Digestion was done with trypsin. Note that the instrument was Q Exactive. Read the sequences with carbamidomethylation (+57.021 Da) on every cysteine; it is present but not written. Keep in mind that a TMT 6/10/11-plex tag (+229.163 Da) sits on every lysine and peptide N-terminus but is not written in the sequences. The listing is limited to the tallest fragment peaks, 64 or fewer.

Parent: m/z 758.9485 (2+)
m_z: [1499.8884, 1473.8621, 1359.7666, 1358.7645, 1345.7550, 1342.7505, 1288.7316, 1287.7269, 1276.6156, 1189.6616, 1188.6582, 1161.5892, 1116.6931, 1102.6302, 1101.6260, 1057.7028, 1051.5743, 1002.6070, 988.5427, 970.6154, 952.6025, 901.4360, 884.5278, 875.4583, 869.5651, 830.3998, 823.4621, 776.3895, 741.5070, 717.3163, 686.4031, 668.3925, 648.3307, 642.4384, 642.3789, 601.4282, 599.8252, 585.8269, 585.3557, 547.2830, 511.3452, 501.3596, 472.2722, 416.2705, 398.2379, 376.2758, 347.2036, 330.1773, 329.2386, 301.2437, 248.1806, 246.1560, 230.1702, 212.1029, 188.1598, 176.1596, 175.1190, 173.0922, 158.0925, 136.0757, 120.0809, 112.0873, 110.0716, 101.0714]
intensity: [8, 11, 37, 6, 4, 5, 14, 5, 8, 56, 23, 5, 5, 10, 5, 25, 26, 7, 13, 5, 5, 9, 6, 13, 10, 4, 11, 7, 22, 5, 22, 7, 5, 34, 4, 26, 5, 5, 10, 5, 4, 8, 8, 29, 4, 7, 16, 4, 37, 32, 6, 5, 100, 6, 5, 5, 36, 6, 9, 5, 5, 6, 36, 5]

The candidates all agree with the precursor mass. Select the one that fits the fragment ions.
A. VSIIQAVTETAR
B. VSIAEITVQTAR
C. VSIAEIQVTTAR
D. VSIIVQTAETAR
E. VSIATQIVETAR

Selected: D, VSIIVQTAETAR. Ion matches (b and y): 10 for A, 8 for B, 8 for C, 16 for D and 8 for E.

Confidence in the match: 99%
Ions assigned: 230.1702 [tag ion]; 329.2386 [b1]; 175.1190 [y1]; 642.4384 [b4]; 301.2437 [a1]; 416.2705 [b2]; 1188.6582 [y11]; 741.5070 [b5]; 347.2036 [y3]; 875.4583 [y8]; 988.5427 [y9]; 869.5651 [b6]; 158.0925 [y1-NH3]; 501.3596 [a3]; 776.3895 [y7]; 112.0873 [R-NH3 immonium]; 970.6154 [b7]; 1101.6260 [y10]; 648.3307 [y6]; 246.1560 [y2]; 585.8269 [y11-H2O(2+)]; 952.6025 [b7-H2O]; 101.0714 [Q immonium]; 547.2830 [y5]; 330.1773 [y3-NH3]; 511.3452 [b3-H2O]